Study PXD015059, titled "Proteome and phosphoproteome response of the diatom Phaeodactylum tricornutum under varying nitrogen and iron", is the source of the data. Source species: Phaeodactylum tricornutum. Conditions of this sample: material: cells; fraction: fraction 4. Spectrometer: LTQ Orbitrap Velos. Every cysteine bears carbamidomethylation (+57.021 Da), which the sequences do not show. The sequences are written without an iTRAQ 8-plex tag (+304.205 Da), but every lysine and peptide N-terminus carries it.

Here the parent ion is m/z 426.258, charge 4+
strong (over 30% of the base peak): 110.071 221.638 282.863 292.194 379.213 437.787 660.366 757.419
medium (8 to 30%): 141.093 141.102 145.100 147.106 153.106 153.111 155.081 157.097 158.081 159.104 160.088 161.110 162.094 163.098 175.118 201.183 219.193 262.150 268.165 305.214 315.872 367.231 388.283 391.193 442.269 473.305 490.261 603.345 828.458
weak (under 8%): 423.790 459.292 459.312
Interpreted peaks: 175.118 = y1+; 262.150 = y2+; 391.193 = y3+; 490.261 = y4+; 603.345 = y5+; 660.366 = y6+; 757.419 = y7+; 379.213 = y7++; 828.458 = y8+; 442.269 = b1+; 221.638 = b1++; 437.787 = b2++; 292.194 = b2+++; 473.305 = b3++; 315.872 = b3+++; 367.231 = b5+++; 155.081 = internal PG; 268.165 = internal PGL; 110.071 = imm. H; 305.214 = cleaved tag
Best hit: HKAPGLVESR
ID confidence: near certain
Could also be: none in contention
PTMs: only the fixed ones
Elemental formula: C61[13C]14H128N22[15N]2O20
Backbone bonds with an ion: 9 of 9
Measured neutral mass: 1701.003 Da
Stretches of unproven order: none